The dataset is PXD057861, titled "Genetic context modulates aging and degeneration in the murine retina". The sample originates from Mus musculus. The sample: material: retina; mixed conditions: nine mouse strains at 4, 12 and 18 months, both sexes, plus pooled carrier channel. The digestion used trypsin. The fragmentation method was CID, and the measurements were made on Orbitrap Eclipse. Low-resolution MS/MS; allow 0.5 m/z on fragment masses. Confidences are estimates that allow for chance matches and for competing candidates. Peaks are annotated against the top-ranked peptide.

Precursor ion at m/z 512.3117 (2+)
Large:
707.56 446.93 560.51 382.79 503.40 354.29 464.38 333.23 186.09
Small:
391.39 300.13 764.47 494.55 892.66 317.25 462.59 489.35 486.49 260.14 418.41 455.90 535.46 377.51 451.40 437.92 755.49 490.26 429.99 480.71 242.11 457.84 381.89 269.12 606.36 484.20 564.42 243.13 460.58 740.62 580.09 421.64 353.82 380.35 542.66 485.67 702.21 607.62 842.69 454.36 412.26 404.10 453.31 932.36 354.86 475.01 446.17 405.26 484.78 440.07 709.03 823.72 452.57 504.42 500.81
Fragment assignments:
y2 260.14
y3 317.25
y4 464.38
y5 535.46
y6 606.36
b1 418.41
b2 489.35
b3 560.51
b4 707.56
b5 764.47
b6 892.66
prec-H2O^2 503.40
b2 13C 490.26
Possible peptides:
1. [TMTpro]-LAAFGQL - near certain
Calculated monoisotopic mass: 1022.6085 Da | Precursor error: +0.3 ppm | Share of listed intensity explained: 45% | Backbone bonds with an ion: 6 of 6 | Measured neutral mass: 1022.609 Da | Order not shown by the fragments: none